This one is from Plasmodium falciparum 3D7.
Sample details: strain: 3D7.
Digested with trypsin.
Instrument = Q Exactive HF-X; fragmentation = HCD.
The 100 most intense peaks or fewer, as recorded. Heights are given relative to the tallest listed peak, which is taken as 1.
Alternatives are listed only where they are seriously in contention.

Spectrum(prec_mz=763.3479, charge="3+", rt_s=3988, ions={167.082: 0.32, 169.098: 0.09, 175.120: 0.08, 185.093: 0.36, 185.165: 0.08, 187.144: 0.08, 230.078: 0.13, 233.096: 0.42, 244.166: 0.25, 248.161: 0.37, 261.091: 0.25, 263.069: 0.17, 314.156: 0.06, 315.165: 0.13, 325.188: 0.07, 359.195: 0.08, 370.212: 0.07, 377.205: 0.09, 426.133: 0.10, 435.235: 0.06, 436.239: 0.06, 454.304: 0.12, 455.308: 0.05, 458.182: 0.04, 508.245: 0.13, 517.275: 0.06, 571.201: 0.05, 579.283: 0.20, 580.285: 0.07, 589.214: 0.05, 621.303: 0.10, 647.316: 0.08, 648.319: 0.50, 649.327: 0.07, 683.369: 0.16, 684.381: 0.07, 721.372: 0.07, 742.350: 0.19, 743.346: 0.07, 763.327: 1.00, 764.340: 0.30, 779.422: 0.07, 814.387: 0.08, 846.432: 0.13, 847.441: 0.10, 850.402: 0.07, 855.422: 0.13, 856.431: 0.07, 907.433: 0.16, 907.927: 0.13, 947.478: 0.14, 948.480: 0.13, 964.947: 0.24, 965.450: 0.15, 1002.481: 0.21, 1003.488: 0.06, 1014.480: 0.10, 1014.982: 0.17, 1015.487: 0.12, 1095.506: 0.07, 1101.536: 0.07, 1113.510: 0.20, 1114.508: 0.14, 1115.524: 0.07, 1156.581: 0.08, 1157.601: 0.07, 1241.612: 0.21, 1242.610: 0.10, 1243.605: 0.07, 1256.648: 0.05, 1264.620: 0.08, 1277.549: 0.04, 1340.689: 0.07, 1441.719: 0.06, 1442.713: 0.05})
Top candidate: EMVDNEETVKEELYAMETK (99%)
Modifications: none
Calculated monoisotopic mass: 2287.0236 Da
Share of listed intensity explained: 39%
Bonds covered: 12 of 18
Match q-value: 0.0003
Source protein: Tudor staphylococcal nuclease (PF3D7_1136300, Q8II01)
Position in protein: 299-317
Protein's organism: Plasmodium falciparum
Precursor neutral mass: 2287.022 Da
Stretches of unproven order: E1-M2, N5-E7, E11-L13, T18-K19
Peak assignments: 233.096 (a2+) | 248.161 (y2+) | 261.091 (b2+) | 964.947 (y16++) | 1241.612 (y10+) | 1113.510 (y9+) | 579.283 (y5+) | 742.350 (y6+) | 1014.982 (y17++ M+1) | 907.433 (y15++) | 965.450 (y16++ M+1) | 1114.508 (y9+ M+1) | 508.245 (y4+) | 230.078 (DN internal) | 907.927 (y15++ M+1) | 1015.487 (y17++ M+2) | 1242.610 (y10+ M+1) | 1014.480 (y17++) | 377.205 (y3+) | 359.195 (y3-H2O+) | 1243.605 (y10+ M+2) | 580.285 (y5+ M+1) | 1340.689 (y11+) | 721.372 (y12++) | 1095.506 (y9-H2O+) | 1441.719 (y12+) | 1442.713 (y12+ M+1)